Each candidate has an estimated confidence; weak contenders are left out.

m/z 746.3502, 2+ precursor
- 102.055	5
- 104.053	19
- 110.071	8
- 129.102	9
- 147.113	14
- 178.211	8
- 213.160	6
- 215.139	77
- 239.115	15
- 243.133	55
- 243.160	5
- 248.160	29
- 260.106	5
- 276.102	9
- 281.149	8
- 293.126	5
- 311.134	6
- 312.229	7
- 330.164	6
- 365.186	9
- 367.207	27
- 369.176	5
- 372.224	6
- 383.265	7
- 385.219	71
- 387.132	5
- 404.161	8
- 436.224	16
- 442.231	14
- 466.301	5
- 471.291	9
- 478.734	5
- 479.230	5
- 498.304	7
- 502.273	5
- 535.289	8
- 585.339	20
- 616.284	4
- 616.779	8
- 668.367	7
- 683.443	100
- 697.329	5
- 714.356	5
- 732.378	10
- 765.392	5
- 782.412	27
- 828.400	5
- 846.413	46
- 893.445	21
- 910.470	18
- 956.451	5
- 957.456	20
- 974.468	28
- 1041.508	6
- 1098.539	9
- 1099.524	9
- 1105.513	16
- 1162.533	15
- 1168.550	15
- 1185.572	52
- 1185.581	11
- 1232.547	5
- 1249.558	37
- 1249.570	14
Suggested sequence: LESGMQNM[+15.9949]SIHTK - 99%
Molecular formula: C60H102N18O22S2
Calculated monoisotopic mass: 1490.6857 Da
Matched intensity: 66%
Cleavages seen: 11 of 12
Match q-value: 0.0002
Measured neutral mass: 1490.686 Da
Residues the ladder does not order: L1-E2
Ion assignments: imm(E) (102.055) | imm(M) (104.053) | imm(H) (110.071) | y1-H2O (129.102) | y1 (147.113) | a2 (215.139) | int(HT) (239.115) | b2 (243.133) | y2 (248.160) | int(MQ) (260.106) | int(SGM) (276.102) | b3 (330.164) | y3-H2O (367.207) | b4-H2O (369.176) | y3 (385.219) | int(SGMQ) (404.161) | y8-H2O^2+ (478.734) | y8-NH3^2+ (479.230) | y4 (498.304) | y5 (585.339) | y11-H2O^2+ (616.284) | y11-NH3^2+ (616.779) | y6-CH4SO (668.367) | y6-H2O (714.356) | y6 (732.378) | y7-CH4SO (782.412) | y7-H2O (828.400) | y7 (846.413) | y8-CH4SO (910.470) | y8-H2O (956.451) | y8 (974.468) | y9-CH4SO (1041.508) | y10-CH4SO (1098.539) | y9 (1105.513) | y10 (1162.533) | y11-CH4SO (1185.572) | y11-NH3 (1232.547) | y11 (1249.570)

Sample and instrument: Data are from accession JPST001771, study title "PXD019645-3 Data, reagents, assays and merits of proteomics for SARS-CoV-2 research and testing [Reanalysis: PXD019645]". Sample details: material: cells. For digestion, trypsin was used. Acquisition instrument: Orbitrap Fusion Lumos.